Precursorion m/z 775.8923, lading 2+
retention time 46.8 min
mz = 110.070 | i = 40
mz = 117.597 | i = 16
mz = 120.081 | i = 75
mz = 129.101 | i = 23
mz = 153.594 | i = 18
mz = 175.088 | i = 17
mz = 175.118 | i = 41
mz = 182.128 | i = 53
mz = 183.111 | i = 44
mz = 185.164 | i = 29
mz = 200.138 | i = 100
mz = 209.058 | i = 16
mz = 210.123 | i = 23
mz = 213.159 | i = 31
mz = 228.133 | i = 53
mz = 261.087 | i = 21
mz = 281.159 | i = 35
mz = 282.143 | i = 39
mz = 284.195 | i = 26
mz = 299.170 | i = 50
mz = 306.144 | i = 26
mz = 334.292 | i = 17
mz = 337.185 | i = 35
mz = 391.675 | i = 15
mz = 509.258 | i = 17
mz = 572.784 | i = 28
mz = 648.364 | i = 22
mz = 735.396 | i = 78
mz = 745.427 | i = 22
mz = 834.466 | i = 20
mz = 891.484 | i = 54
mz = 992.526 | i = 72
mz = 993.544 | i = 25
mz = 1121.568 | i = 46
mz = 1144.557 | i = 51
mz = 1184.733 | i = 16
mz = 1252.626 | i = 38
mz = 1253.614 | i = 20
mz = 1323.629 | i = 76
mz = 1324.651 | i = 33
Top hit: QVAMETGVSASTLTR - 99%
Elemental formula: C63H111N19O24S
Monoisotopic mass: 1549.7770 Da
Precursor mass error: -4.5 ppm
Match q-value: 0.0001
Observed mass: 1549.770 Da
Residues the ladder does not order: Q1-V2, A10-T14
Labelled peaks: 175.118: y1 | 200.138: a2 | 210.123: b2-H2O | 228.133: b2 | 261.087: int ME | 281.159: b3-H2O | 282.143: b3-NH3 | 299.170: b3 | 648.364: y6 | 735.396: y7 | 834.466: y8 | 891.484: y9 | 992.526: y10 | 1121.568: y11

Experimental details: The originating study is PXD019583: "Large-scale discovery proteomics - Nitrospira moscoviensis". The sample was taken from Nitrospira moscoviensis. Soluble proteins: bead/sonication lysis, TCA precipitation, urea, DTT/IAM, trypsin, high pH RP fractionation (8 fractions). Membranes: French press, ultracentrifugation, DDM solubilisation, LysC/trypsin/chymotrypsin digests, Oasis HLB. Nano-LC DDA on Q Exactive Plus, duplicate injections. Experimental condition: run type: fraction series; strain: M-1; genome: NZ_CP011801.1; material: cells; medium: NOB mineral salts medium with nitrite; setting: membrane bioreactor, steady state; extract: soluble protein fraction, high pH reversed-phase fractionated; fraction: high pH fraction 4. Protease: trypsin.